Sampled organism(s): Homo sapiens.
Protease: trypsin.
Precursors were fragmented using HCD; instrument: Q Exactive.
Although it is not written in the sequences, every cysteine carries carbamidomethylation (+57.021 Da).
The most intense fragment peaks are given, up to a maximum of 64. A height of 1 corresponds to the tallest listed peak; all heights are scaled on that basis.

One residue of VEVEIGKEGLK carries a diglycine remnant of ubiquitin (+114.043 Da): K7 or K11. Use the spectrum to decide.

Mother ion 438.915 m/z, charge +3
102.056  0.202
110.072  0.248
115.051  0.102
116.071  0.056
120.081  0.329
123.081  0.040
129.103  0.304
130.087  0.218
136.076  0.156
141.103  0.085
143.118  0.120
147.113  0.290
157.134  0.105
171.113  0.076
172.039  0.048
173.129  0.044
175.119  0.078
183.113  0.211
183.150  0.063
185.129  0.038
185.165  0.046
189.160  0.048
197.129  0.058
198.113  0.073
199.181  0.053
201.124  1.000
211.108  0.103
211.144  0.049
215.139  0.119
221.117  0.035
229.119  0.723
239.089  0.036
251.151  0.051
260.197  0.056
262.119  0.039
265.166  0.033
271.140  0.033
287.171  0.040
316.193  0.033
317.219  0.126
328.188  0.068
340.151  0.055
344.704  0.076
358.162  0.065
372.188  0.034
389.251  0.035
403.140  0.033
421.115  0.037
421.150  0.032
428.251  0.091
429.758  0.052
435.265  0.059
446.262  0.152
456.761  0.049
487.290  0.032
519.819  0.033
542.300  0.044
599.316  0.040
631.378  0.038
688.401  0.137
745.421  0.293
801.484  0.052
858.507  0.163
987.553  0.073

Modified at K7: VEVEIGK[GG]EGLK. Judged by y1 at 147.113, y3 at 317.219 and y4 at 446.262, the fit is to K7 and not to K11.

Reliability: confident, 99%
Ions assigned: {"a2": 201.12, "b2": 229.12, "y1-H2O": 129.10, "y6": 745.42, "y1": 147.11, "y1-NH3": 130.09, "Imm-E": 102.06, "y7": 858.51, "y4": 446.26, "y5": 688.40, "y3": 317.22, "internal IG-CO": 143.12, "b2-H2O": 211.11, "y4-H2O": 428.25, "internal IG": 171.11, "y5 2+": 344.70, "y8": 987.55, "b3": 328.19, "internal EVE": 358.16, "y2": 260.20, "internal EVE-H2O": 340.15, "y7 2+": 429.76, "internal K[GG]E": 372.19}